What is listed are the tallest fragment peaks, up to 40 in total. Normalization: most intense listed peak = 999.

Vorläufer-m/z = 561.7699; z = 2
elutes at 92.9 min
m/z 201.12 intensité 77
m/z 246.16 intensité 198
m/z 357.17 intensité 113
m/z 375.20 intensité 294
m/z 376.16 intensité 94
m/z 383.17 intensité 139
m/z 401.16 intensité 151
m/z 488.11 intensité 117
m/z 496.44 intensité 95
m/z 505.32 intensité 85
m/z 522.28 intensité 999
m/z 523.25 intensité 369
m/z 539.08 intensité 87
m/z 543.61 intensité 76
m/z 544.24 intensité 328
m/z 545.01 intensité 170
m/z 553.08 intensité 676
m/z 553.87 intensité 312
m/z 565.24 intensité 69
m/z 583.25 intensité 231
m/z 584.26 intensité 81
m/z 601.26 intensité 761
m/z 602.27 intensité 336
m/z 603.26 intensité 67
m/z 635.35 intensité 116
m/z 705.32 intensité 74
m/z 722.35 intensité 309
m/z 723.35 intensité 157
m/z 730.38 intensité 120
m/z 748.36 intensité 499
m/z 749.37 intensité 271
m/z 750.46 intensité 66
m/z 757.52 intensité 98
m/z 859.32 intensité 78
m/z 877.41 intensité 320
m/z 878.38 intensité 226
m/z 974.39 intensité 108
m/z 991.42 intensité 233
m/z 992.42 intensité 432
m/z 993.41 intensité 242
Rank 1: EAAESLFENL - 99%
Formula: C49H75N11O19; Intensity explained: 78%; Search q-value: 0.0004; Source protein: DNA-directed RNA polymerase subunit beta (rpoB, P0A8V4); Location: 379-388; Taxon: Escherichia coli; Neutral mass: 1121.525 Da; Order not shown by the fragments: E1-A2, A3-E4
Fragment ions: 522.28 (y4), 601.26 (b6), 553.08 (precursor-H2O²⁺), 748.36 (b7), 523.25 (y4 iso1), 602.27 (b6 iso1), 877.41 (b8), 722.35 (y6), 375.20 (y3), 749.37 (b7 iso1), 991.42 (b9), 583.25 (b6-H2O), 878.38 (b8 iso1), 246.16 (y2), 723.35 (y6 iso1), 401.16 (b4), 383.17 (b4-H2O), 730.38 (b7-H2O), 488.11 (b5), 635.35 (y5), 357.17 (y3-H2O), 974.39 (b9-NH3), 376.16 (y3 iso1), 505.32 (y4-NH3), 584.26 (b6-H2O iso1), 859.32 (b8-H2O), 201.12 (b2), 705.32 (y6-NH3)

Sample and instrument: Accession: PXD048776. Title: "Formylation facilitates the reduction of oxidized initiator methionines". Taxon: Escherichia coli. Sample details: method: C18 nanoLC, Orbitrap Fusion Lumos, positive mode, DDA CID. Digested with trypsin. Ions fragmented via CID. Fragment m/z values are accurate only to about 0.5.